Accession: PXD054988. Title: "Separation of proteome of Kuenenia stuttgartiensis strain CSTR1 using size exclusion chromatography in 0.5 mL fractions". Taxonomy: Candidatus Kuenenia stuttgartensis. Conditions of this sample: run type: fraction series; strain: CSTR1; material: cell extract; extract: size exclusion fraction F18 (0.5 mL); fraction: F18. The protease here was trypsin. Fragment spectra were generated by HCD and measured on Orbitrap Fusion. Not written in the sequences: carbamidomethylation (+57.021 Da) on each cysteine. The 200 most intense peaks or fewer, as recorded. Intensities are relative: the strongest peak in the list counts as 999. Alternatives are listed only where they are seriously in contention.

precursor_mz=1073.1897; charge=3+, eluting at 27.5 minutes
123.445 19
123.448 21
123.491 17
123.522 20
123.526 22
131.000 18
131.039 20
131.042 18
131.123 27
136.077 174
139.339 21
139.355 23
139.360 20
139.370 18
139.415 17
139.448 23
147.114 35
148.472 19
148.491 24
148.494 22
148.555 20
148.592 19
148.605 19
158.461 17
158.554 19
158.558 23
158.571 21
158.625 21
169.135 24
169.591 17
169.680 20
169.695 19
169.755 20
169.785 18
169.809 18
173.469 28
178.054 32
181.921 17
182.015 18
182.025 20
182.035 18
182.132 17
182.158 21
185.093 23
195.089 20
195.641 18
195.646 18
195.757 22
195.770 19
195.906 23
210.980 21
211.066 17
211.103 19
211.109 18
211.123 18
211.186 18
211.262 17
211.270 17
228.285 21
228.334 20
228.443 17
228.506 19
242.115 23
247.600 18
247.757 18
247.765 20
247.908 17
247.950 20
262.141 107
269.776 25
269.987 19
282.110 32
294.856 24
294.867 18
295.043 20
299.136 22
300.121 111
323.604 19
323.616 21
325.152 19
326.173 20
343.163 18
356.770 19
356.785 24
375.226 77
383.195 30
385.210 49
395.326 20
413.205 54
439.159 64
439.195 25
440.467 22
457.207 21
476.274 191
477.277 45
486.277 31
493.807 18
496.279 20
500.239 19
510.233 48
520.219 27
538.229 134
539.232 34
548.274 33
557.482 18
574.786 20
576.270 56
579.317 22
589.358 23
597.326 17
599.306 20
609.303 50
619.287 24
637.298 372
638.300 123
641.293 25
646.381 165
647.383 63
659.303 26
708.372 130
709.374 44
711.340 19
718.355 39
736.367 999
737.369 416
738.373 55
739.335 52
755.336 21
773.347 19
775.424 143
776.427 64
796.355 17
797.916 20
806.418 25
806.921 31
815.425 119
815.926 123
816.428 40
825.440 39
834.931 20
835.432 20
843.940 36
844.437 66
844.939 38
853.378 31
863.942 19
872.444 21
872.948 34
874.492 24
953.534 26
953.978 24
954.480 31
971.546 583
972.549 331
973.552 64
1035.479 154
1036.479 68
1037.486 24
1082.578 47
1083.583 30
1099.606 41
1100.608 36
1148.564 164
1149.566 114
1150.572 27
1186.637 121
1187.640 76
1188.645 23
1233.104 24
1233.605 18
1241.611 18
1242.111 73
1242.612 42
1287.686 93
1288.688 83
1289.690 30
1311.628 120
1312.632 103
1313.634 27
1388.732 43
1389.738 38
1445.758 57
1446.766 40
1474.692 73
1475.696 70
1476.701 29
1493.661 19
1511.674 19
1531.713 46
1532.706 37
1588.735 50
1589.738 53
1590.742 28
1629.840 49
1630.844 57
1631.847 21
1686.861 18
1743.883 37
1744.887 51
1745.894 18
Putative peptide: HGEDVVVPSDIYYGGPSGTTSQPVEGLTLDK (almost certain)
Mods: none
Formula: C141H217N35O51
Monoisotopic mass: 3216.5463 Da
Measured neutral mass: 3216.547 Da
Order taken from the database: H1-G2, E3-D4, P8-D10, P16-S17
Annotated peaks: 147.114 [y1], 262.141 [y2], 375.226 [y3], 476.274 [y4], 589.358 [y5], 646.381 [y6], 775.424 [y7], 874.492 [y8], 971.546 [y9], 486.277 [y9++], 1099.606 [y10], 1186.637 [y11], 1287.686 [y12], 1388.732 [y13], 1445.758 [y14], 1629.840 [y16], 815.425 [y16++], 1686.861 [y17], 843.940 [y17++], 1743.883 [y18], 872.444 [y18++], 953.978 [y19++], 1241.611 [y24++], 195.089 [b2], 439.159 [b4], 538.229 [b5], 637.298 [b6], 736.367 [b7], 1035.479 [b10], 1148.564 [b11], 574.786 [b11++], 1311.628 [b12], 1474.692 [b13], 1531.713 [b14], 1588.735 [b15], 953.534 [y9-H2O], 1082.578 [y10-NH3], 806.418 [y16-H2O++], 834.931 [y17-H2O++], 1233.104 [y24-NH3++], 520.219 [b5-H2O], 619.287 [b6-H2O], 718.355 [b7-H2O], 510.233 [a5], 609.303 [a6], 708.372 [a7], 185.093 [internal PS], 242.115 [internal GPS], 282.110 [internal PSD-H2O], 299.136 [internal GGPS], 300.121 [internal PSD], 326.173 [internal PVE], 343.163 [internal PSGT], 383.195 [internal PVEG], 413.205 [internal PSDI], 496.279 [internal PVEGL], 576.270 [internal PSDIY], 597.326 [internal PVEGLT], 739.335 [internal PSDIYY], 136.077 [Y immonium], 477.277 [y4 isotope], 539.232 [b5 isotope], 638.300 [b6 isotope], 647.383 [y6 isotope], 709.374 [a7 isotope], 737.369 [b7 isotope], 738.373 [b7 2nd isotope], 776.427 [y7 isotope], 806.921 [y16-H2O++ isotope], 815.926 [y16++ isotope], 816.428 [y16++ 2nd isotope], 835.432 [y17-H2O++ isotope], 844.437 [y17++ isotope], 844.939 [y17++ 2nd isotope], 872.948 [y18++ isotope], 954.480 [y19++ isotope], 972.549 [y9 isotope], 973.552 [y9 2nd isotope], 1036.479 [b10 isotope], 1037.486 [b10 2nd isotope], 1083.583 [y10-NH3 isotope], 1100.608 [y10 isotope], 1149.566 [b11 isotope], 1150.572 [b11 2nd isotope], 1187.640 [y11 isotope], 1188.645 [y11 2nd isotope], 1233.605 [y24-NH3++ isotope], 1288.688 [y12 isotope], 1289.690 [y12 2nd isotope], 1312.632 [b12 isotope], 1313.634 [b12 2nd isotope], 1389.738 [y13 isotope], 1446.766 [y14 isotope], 1475.696 [b13 isotope], 1476.701 [b13 2nd isotope], 1532.706 [b14 isotope], 1589.738 [b15 isotope], 1590.742 [b15 2nd isotope], 1630.844 [y16 isotope], 1631.847 [y16 2nd isotope], 1744.887 [y18 isotope], 1745.894 [y18 2nd isotope]